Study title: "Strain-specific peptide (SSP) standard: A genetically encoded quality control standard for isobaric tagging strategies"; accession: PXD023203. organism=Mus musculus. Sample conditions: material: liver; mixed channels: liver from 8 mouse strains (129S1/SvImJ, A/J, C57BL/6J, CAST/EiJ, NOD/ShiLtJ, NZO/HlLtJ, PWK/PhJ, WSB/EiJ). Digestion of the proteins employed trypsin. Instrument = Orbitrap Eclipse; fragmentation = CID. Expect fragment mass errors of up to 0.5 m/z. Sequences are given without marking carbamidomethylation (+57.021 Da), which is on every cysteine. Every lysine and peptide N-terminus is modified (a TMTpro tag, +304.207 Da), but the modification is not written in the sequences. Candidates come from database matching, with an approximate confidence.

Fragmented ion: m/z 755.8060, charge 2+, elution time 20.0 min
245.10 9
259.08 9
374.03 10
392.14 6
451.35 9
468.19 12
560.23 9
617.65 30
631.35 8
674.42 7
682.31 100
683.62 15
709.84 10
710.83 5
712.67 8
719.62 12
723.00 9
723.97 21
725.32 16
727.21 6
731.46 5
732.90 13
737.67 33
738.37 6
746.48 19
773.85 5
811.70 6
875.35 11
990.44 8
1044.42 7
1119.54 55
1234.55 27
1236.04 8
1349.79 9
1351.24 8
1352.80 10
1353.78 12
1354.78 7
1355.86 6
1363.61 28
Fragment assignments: y_3 = 392.14 | b_1 = 468.19 | b_2 = 631.35 | b_3 = 746.48 | b_4 = 875.35 | b_5 = 990.44 | b_6 = 1119.54 | b_7 = 1234.55 | b_8 = 1363.61 | y_2-H2O = 259.08
Peptide candidates:
1. YYDEDEDEE (99%)
Molecular formula: C58[13C]7H88N10[15N]2O29 | Monoisotopic mass: 1509.5956 Da | Precursor error: +1.2 ppm | Backbone bonds with an ion: 8 of 8 | Source protein: LIM domain and actin-binding protein 1 (Lima1, Q9ERG0) | Taxon: Mus musculus